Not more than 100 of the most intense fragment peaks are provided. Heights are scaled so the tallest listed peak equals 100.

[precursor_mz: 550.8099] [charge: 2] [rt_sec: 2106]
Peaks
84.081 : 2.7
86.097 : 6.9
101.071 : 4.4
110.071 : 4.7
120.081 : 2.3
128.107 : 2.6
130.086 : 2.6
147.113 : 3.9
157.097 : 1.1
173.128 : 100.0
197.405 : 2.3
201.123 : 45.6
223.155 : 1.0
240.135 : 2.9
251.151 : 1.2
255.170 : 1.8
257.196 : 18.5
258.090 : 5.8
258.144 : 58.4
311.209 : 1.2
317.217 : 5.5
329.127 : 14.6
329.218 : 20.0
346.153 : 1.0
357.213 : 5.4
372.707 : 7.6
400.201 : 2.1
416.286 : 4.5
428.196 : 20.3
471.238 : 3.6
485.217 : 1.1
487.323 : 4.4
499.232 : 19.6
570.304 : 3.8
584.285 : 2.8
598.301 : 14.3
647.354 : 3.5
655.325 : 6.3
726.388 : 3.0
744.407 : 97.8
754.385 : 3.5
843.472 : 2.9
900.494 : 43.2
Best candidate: TVGVPC[Carbamidomethyl]AVAVK 0.99
Precursor error: -0.7 ppm
Intensity explained: 87%
Protein: Saccharopine dehydrogenase [NADP(+), L-glutamate-forming] (SMACR_02595, A0A8S9A061)
Residues: 388-398
Protein's organism: Sordaria macrospora
Fragment ions: y1 at 147.113; y3 at 317.217; y4 at 416.286; y5 at 487.323; y6 at 647.354; y7 at 744.407; y7(2+) at 372.707; y8 at 843.472; y9 at 900.494; b2 at 201.123; b3 at 258.144; b4 at 357.213; y1-NH3 at 130.086; b3-H2O at 240.135; a2 at 173.128; a4 at 329.218; internal VG at 157.097; internal PC[Carbamidomethyl] at 258.090; internal PC[Carbamidomethyl]A at 329.127; internal VPC[Carbamidomethyl]A at 428.196; internal PC[Carbamidomethyl]AVA at 499.232; internal PC[Carbamidomethyl]AVAV at 598.301; imm K-NH3 at 84.081

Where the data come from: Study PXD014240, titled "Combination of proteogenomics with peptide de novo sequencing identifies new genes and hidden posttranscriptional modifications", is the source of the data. This sample is of Sordaria macrospora origin. Conditions of this sample: strain: R19027 (wild type); genotype: wild type; genome: PRJNA391581; material: mycelium; time: 7 days; medium: BMM liquid medium; method: trypsin digestion, pH 8. Digestion: trypsin.